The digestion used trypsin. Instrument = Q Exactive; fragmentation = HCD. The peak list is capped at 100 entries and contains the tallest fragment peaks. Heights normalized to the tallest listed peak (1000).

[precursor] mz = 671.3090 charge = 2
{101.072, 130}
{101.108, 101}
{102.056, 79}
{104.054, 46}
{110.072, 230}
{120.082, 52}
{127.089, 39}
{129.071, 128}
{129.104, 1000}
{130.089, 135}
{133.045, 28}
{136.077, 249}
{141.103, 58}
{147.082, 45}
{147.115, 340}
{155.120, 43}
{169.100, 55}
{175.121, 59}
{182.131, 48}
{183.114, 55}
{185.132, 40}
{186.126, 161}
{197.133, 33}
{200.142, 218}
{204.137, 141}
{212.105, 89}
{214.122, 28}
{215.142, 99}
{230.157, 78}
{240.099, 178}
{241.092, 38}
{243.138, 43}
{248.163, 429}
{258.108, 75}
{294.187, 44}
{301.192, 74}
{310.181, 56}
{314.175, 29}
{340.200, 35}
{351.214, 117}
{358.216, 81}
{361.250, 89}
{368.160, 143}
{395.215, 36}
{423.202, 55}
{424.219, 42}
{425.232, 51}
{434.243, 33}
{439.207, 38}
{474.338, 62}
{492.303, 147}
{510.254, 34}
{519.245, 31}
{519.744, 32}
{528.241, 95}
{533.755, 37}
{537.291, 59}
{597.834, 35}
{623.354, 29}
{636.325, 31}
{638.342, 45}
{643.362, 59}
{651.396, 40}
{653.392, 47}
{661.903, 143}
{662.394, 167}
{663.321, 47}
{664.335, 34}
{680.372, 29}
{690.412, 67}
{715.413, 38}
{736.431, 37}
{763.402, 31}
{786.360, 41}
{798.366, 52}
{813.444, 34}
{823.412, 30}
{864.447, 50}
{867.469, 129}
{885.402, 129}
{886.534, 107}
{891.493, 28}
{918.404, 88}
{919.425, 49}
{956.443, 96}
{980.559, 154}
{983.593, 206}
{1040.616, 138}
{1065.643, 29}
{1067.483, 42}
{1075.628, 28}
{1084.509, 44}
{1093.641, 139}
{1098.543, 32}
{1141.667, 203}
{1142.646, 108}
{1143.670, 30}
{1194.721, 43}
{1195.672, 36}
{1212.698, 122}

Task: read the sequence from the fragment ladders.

Neutral mass 1340.603 Da (precursor m/z 671.3090, 2+).

The y series is read from the C-terminus and starts from water plus a proton (19.018):
y1 147.115: +128.097 = K
y2 204.137: +57.022 = G
y3 351.214: +147.077 = F
y4 537.291: +186.077 = W
y5 638.342: +101.051 = T
y6 798.366: +160.024 = C(+57.02)
y7 885.402: +87.036 = S
y8 956.443: +71.041 = A
y9 1084.509: +128.066 = Q
Last y -> MH+ (whole peptide): 257.10 = a mass that would fit A + W, or C(+57.02) + P, or E + Q

Result: {257.10}QASC(cam)TWFGK, incomplete where a mass is shown.

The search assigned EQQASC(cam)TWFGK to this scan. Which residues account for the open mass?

257.10 Da is EQ, whose residues add up to 257.101.
Peptide mass: 1340.582 Da (calculated).

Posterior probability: 0.99
Peak assignments: 101.072 imm(Q), 101.108 imm(K), 102.056 a1+, 120.082 imm(F), 129.104 y1-H2O+, 130.089 y1-NH3+, 133.045 imm(C(cam)), 147.115 y1+, 186.126 y2-H2O+, 204.137 y2+, 240.099 b2-H2O+, 258.108 b2+, 351.214 y3+, 368.160 b3-H2O+, 439.207 b4-H2O+, 533.755 y9-H2O++, 537.291 y4+, 638.342 y5+, 798.366 y6+, 885.402 y7+, 956.443 y8+, 1067.483 y9-NH3+, 1084.509 y9+